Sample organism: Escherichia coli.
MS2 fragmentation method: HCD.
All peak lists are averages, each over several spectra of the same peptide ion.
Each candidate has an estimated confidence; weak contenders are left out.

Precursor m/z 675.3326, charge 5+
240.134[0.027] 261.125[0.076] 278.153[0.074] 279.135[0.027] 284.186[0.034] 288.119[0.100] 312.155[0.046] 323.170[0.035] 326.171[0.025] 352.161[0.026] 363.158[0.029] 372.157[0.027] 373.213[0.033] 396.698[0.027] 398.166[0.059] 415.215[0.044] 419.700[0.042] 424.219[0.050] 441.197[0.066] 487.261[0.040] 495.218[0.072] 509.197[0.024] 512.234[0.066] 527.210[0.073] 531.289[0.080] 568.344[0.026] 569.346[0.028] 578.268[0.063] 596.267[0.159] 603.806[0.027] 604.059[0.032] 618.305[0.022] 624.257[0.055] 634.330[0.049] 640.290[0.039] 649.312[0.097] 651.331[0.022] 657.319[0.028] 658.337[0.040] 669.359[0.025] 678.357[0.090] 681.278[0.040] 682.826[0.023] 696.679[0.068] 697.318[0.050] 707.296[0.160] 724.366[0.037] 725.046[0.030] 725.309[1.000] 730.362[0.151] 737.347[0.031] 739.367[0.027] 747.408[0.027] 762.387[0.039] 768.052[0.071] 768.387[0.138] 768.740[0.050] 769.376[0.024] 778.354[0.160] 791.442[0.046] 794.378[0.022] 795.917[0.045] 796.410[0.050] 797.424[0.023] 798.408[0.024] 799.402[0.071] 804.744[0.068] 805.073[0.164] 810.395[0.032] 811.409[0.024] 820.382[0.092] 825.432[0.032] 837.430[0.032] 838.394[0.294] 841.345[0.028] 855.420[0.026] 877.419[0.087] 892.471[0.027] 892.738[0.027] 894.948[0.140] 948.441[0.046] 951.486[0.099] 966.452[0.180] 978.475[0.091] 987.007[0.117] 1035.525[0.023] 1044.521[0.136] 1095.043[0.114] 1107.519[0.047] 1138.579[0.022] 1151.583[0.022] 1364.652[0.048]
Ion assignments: 312.155 y8(3+), 424.219 b5, 596.267 b7, 725.309 b8, 838.394 b9, 966.452 b10, 278.153 b3-H2O, 707.296 b8-H2O, 820.382 b9-H2O, 948.441 b10-H2O, 697.318 a8, 810.395 a9, 288.119 int(TDA), 323.170 int(PPGA), 398.166 int(PGAGD), 487.261 int(MLIE), 495.218 int(PPGAGD), 527.210 int(PGAGDE), 811.409 a9+i
Candidate: TPPGAGDEIQLTDAIDMLIEKETVEAYHMKG - 90%
Chemical formula: C146H234N36O51S2; Monoisotopic mass: 3371.6265 Da